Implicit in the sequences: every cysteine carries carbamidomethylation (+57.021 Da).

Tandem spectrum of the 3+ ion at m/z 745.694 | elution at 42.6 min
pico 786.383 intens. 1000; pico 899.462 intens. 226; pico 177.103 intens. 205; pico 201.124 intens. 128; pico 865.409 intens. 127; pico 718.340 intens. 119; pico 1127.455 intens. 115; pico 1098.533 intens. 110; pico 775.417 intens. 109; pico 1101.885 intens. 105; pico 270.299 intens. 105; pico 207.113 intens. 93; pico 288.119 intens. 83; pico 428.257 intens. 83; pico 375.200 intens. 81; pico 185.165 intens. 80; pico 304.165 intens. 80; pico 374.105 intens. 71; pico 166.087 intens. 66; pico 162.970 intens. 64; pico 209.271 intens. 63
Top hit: EGEIDFM(ox)LSVAQISYNQFK
Estimated confidence: toss-up
Peak assignments: 201.124 int. LS; 288.119 a3; 786.383 y6; 899.462 y7

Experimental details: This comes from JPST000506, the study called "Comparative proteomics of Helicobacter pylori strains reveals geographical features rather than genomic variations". Sample details: organism: Helicobacter pylori. Digestion was done with trypsin.